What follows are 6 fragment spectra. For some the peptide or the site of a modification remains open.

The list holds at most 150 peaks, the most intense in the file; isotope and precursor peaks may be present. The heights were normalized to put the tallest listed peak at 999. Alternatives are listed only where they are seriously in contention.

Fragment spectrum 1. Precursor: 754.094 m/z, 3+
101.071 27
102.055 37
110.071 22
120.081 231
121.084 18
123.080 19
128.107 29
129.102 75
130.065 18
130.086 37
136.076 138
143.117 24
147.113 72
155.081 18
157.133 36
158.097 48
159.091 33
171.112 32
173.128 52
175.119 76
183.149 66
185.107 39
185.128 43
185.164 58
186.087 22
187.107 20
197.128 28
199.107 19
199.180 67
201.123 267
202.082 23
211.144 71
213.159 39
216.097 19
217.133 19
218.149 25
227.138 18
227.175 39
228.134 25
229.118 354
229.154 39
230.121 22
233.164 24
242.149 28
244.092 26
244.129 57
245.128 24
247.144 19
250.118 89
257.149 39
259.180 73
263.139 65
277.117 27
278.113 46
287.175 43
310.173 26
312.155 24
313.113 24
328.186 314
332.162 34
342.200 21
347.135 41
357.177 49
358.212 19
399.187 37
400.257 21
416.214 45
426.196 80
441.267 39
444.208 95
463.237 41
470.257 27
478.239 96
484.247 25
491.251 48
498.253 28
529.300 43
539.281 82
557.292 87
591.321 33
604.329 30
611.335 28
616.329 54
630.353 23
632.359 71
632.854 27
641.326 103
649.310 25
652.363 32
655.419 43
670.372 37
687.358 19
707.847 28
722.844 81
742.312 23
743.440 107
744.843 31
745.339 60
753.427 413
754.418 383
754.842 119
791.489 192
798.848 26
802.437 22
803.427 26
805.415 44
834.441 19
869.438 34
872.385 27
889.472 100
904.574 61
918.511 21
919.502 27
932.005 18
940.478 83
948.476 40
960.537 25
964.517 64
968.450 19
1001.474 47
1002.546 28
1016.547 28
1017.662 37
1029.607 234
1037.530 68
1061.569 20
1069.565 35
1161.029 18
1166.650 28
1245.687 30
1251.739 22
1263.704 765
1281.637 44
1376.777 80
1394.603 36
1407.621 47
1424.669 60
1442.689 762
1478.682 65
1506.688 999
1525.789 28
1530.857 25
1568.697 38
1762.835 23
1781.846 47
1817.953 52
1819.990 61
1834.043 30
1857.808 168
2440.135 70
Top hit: DLVLSN(deam)GALIPLLAQLNEHTK (45%); alternatively DLVLSNGALIPLLAQLNEHTK with an M+1 precursor (45%)
Explained peaks under the best match: 101.071 -> immonium Q; 102.055 -> immonium E; 110.071 -> immonium H; 129.102 -> y1-H2O; 130.086 -> y1-NH3; 147.113 -> y1; 201.123 -> a2; 229.118 -> b2; 230.121 -> b2 isotope; 242.149 -> internal GAL; 244.092 -> internal N(deam)GA; 310.173 -> b3-H2O; 328.186 -> b3; 357.177 -> internal LNE; 441.267 -> b4; 632.359 -> y11²⁺; 869.438 -> y7; 940.478 -> y8; 1166.650 -> y10; 1245.687 -> y11-H2O; 1263.704 -> y11; 1376.777 -> y12; 1819.990 -> y17

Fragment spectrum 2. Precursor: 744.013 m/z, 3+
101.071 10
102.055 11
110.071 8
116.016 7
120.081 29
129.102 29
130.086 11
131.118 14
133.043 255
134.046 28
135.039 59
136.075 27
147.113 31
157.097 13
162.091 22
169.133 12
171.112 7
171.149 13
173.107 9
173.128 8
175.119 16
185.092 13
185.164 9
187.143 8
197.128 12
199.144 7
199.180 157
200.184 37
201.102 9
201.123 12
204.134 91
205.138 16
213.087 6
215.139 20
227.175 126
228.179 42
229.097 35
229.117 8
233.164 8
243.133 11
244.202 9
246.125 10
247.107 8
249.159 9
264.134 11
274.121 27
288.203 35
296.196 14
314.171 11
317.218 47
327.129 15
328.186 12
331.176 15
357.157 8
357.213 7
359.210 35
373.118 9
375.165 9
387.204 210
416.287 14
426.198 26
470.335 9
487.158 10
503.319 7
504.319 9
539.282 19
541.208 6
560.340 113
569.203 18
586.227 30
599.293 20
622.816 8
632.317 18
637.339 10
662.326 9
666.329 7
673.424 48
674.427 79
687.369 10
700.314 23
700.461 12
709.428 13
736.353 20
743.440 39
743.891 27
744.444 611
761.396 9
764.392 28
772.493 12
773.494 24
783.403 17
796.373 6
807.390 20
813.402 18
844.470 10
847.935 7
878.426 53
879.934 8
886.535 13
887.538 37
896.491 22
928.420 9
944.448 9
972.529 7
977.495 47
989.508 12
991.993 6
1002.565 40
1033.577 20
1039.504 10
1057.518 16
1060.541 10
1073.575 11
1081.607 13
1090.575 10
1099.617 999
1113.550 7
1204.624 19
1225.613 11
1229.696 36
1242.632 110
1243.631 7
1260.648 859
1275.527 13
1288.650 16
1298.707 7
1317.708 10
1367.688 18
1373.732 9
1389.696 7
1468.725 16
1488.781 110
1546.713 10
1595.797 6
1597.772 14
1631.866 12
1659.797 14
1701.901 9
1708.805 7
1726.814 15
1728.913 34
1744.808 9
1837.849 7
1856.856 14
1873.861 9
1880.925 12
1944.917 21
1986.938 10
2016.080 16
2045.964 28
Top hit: (ac)-FGQEEETYNIVAAHGYFGR (35%)
Explained peaks: 101.071 -> immonium Q; 102.055 -> immonium E; 110.071 -> immonium H; 120.081 -> immonium F; 136.075 -> immonium Y; 162.091 -> a1; 175.119 -> y1; 229.097 -> b2-H2O; 247.107 -> b2; 357.157 -> b3-H2O; 375.165 -> b3; 599.293 -> y5; 736.353 -> y6; 807.390 -> y7; 878.426 -> y8; 977.495 -> y9; 1090.575 -> y10; 1204.624 -> y11; 1367.688 -> y12; 1468.725 -> y13; 1597.772 -> y14; 1708.805 -> y15-H2O; 1726.814 -> y15; 1837.849 -> y16-H2O

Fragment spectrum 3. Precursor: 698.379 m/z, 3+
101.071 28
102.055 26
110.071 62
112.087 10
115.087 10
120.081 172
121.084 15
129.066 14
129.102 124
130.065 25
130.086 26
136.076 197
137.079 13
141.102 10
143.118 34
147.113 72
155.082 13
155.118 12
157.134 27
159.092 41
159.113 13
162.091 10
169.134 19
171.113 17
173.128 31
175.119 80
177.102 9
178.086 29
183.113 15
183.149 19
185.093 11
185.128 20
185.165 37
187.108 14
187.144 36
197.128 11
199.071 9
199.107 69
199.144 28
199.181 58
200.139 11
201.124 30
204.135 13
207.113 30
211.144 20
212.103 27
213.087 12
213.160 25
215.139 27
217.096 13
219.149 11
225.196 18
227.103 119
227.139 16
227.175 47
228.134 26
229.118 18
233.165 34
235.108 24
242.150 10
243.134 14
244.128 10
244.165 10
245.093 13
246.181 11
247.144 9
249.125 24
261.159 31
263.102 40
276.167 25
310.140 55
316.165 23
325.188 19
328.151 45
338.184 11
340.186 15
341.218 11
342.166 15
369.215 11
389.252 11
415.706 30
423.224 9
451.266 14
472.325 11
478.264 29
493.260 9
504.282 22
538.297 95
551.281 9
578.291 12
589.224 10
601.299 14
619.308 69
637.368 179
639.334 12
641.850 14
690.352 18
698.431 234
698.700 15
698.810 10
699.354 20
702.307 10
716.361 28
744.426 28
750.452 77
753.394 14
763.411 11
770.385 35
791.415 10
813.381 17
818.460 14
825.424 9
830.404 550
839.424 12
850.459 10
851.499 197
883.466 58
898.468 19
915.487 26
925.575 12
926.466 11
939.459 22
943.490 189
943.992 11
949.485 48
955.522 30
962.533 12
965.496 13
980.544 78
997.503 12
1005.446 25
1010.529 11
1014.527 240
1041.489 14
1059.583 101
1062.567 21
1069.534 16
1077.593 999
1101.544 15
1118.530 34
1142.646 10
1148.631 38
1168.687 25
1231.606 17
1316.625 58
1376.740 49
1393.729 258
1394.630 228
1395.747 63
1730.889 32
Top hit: KLFDDPNIAPETIVSIYR with an M+2 precursor (99%)
Calculated monoisotopic mass: 2090.1048 Da
Share of listed intensity explained: 61%
Order not fixed by the main ion series: K1-F3
Explained peaks: 102.055 -> immonium E; 112.087 -> immonium R-NH3; 120.081 -> immonium F; 121.084 -> immonium F isotope; 136.076 -> immonium Y; 137.079 -> immonium Y isotope; 157.134 -> internal IA-CO; 159.113 -> internal VS-CO; 173.128 -> internal SI-CO; 175.119 -> y1; 183.113 -> internal SI-H2O; 185.093 -> internal DP-CO; 185.128 -> internal IA; 185.165 -> internal IV-CO; 187.108 -> internal VS; 187.144 -> internal TI-CO; 197.128 -> internal TI-H2O; 199.107 -> internal PE-CO; 200.139 -> internal NI-CO; 201.124 -> internal SI; 212.103 -> internal PN; 213.087 -> internal DP; 213.160 -> internal IV; 215.139 -> internal TI; 227.103 -> internal PE; 228.134 -> internal NI; 233.165 -> internal LF-CO; 235.108 -> internal FD-CO; 244.128 -> b4-NH3²⁺; 261.159 -> internal LF; 263.102 -> internal FD; 310.140 -> internal PET-H2O; 325.188 -> internal PNI; 328.151 -> internal PET; 338.184 -> y2; 389.252 -> b3; 415.706 -> b7²⁺; 451.266 -> y3; 504.282 -> b4; 538.297 -> y4; 601.299 -> b5-H2O; 619.308 -> b5; 637.368 -> y5; 716.361 -> b6; 750.452 -> y6; 813.381 -> b7-NH3; 830.404 -> b7; 851.499 -> y7; 926.466 -> b8-NH3; 943.490 -> b8; 962.533 -> y8-H2O; 980.544 -> y8; 997.503 -> b9-NH3; 1014.527 -> b9; 1059.583 -> y9-H2O; 1077.593 -> y9; 1148.631 -> y10

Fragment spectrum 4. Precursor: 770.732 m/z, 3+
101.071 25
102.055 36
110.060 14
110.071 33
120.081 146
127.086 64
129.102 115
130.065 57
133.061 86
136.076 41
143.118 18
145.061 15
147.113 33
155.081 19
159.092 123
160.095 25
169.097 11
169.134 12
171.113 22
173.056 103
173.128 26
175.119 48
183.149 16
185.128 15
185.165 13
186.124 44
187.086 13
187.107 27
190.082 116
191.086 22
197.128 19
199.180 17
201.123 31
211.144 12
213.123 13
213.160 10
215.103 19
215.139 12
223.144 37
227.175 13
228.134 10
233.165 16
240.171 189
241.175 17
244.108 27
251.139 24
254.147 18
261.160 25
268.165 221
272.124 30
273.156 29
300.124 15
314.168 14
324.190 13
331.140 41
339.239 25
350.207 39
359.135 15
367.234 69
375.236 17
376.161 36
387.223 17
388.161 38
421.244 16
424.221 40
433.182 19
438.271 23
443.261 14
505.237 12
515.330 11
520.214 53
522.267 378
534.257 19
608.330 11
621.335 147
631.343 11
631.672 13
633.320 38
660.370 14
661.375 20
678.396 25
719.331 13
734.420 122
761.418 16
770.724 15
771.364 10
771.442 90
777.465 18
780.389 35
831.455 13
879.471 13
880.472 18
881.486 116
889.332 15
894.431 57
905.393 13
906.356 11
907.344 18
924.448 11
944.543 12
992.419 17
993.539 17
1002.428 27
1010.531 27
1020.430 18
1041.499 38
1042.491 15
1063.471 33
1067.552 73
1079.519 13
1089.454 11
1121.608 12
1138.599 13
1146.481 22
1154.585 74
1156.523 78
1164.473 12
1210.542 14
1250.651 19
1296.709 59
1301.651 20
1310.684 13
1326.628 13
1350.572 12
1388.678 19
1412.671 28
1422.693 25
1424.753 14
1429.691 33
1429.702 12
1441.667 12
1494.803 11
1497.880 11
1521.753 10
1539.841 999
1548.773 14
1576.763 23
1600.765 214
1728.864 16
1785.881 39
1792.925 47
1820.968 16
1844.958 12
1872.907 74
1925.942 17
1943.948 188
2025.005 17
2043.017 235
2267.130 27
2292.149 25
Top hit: (+26)-QLVASGKPDSFSGEFLVPSYR (85%)
Calculated monoisotopic mass: 2309.1692 Da
Share of listed intensity explained: 46%
Order not fixed by the main ion series: P8-D9, P18-Y20
Explained peaks: 101.071 -> immonium Q; 102.055 -> immonium E; 120.081 -> immonium F; 127.086 -> a1; 136.076 -> immonium Y; 143.118 -> internal VA-CO; 145.061 -> internal SG; 155.081 -> b1; 169.134 -> internal VP-CO; 171.113 -> internal VA; 175.119 -> y1; 185.165 -> internal LV-CO; 186.124 -> internal GK; 197.128 -> internal VP; 213.160 -> internal LV; 233.165 -> internal FL-CO; 240.171 -> a2; 241.175 -> a2 isotope; 251.139 -> b2-NH3; 261.160 -> internal FL; 268.165 -> b2; 273.156 -> internal SGK; 339.239 -> a3; 350.207 -> b3-NH3; 367.234 -> b3; 421.244 -> b4-NH3; 438.271 -> b4; 505.237 -> y4-NH3; 522.267 -> y4; 621.335 -> y5; 734.420 -> y6; 881.486 -> y7; 1010.531 -> y8; 1067.552 -> y9; 1154.585 -> y10; 1301.651 -> y11; 1388.678 -> y12; 1412.671 -> b14-NH3; 1429.691 -> b14; 1548.773 -> a15; 1576.763 -> b15; 1600.765 -> y14; 1728.864 -> y15; 1785.881 -> y16; 1872.907 -> y17; 1925.942 -> y18-H2O; 1943.948 -> y18; 2025.005 -> y19-H2O; 2043.017 -> y19

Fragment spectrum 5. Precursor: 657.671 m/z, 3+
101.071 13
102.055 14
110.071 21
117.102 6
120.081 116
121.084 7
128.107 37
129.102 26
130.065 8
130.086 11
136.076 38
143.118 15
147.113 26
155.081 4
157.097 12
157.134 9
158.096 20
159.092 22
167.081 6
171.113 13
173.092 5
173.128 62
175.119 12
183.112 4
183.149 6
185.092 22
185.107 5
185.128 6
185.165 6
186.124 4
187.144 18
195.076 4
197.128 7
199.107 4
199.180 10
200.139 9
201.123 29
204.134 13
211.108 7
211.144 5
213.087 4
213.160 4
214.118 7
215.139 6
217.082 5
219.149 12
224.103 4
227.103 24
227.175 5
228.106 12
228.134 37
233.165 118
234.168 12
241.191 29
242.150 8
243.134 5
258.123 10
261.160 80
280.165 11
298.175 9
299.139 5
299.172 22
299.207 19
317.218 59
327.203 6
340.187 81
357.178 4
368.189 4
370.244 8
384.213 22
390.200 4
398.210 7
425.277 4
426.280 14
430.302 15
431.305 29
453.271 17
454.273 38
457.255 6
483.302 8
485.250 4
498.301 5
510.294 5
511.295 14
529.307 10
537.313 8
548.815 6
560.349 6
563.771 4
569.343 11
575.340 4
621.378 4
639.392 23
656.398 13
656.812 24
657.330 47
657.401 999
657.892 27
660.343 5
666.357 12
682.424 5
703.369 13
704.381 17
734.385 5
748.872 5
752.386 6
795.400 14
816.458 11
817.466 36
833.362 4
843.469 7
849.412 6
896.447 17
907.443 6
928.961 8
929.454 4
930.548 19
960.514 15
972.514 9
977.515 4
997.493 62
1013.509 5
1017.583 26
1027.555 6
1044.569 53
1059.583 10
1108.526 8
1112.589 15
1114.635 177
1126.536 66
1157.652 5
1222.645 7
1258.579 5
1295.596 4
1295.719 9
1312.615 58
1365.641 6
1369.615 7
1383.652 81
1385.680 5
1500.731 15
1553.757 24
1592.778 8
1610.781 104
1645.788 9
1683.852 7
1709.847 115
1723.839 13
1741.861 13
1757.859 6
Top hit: LFVGGIAWETTEESFRK with an M+1 precursor (99%)
Calculated monoisotopic mass: 1968.9945 Da
Share of listed intensity explained: 30%
Order not fixed by the main ion series: S14-R16
Explained peaks: 102.055 -> immonium E; 120.081 -> immonium F; 121.084 -> immonium F isotope; 129.102 -> y1-H2O; 130.086 -> y1-NH3; 147.113 -> y1; 159.092 -> immonium W; 214.118 -> internal VGG; 228.134 -> internal GGI; 233.165 -> a2; 234.168 -> a2 isotope; 242.150 -> internal GIA; 261.160 -> b2; 299.172 -> internal GGIA; 327.203 -> internal VGGI; 537.313 -> y4; 563.771 -> y9²⁺; 569.343 -> b6-H2O; 666.357 -> y5; 748.872 -> y12²⁺; 795.400 -> y6; 896.447 -> y7; 928.961 -> y16²⁺; 997.493 -> y8; 1108.526 -> y9-H2O; 1126.536 -> y9; 1295.596 -> y10-NH3; 1312.615 -> y10; 1365.641 -> y11-H2O; 1383.652 -> y11; 1553.757 -> y13; 1592.778 -> y14-H2O; 1610.781 -> y14; 1709.847 -> y15

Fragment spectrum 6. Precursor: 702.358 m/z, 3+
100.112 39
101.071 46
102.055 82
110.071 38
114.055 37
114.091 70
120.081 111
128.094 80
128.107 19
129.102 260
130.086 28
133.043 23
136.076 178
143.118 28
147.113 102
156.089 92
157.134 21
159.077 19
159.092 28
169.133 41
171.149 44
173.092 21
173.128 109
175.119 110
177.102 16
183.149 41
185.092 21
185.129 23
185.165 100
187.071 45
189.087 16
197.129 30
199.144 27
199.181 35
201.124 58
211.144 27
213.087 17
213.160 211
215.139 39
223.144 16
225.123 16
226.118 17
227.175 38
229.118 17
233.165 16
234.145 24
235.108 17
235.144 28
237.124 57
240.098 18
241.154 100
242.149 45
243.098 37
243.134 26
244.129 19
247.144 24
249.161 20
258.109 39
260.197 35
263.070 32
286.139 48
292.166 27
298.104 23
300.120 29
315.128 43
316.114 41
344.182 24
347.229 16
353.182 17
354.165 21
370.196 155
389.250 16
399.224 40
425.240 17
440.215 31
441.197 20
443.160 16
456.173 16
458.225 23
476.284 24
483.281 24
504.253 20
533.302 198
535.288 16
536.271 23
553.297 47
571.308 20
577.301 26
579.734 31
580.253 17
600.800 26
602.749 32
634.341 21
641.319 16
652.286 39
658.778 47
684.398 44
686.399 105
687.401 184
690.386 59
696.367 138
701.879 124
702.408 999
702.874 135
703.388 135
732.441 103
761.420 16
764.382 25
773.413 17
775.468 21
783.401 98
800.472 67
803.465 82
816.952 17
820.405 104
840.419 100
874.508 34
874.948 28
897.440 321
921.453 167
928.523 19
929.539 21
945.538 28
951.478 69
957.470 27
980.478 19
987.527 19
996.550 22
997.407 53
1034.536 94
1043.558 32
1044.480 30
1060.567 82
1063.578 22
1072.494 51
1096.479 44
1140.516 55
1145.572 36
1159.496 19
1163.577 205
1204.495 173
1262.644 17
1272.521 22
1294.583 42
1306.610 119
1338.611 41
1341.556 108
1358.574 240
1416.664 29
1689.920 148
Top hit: YKDGILLAADM(ox)GGSYGSTIR with an M+1 precursor (90%)
Calculated monoisotopic mass: 2103.0307 Da
Share of listed intensity explained: 20%
Order not fixed by the main ion series: Y1-K2, D3-I5, T18-I19
Explained peaks: 136.076 -> immonium Y; 175.119 -> y1; 258.109 -> internal AAD; 286.139 -> internal DGI; 292.166 -> b2; 389.250 -> y3; 399.224 -> internal DGIL; 440.215 -> y9-H2O²⁺; 476.284 -> y4; 533.302 -> y5; 577.301 -> b5; 580.253 -> y11²⁺; 690.386 -> b6; 696.367 -> y6; 764.382 -> y15²⁺; 775.468 -> a7; 783.401 -> y7; 803.465 -> b7; 840.419 -> y8; 874.508 -> b8; 897.440 -> y9; 928.523 -> b9-NH3; 945.538 -> b9; 980.478 -> y10-CH4SO; 1044.480 -> y10; 1060.567 -> b10; 1159.496 -> y11

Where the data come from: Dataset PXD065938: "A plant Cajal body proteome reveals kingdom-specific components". Sample: Nicotiana benthamiana. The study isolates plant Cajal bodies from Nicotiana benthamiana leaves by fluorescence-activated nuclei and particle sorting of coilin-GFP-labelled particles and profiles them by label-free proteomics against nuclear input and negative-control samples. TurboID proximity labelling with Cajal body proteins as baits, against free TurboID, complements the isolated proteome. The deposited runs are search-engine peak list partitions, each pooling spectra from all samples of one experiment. Protease: trypsin. The peak lists were processed by MaxQuant, which moves fragments of known charge to their 1+ m/z.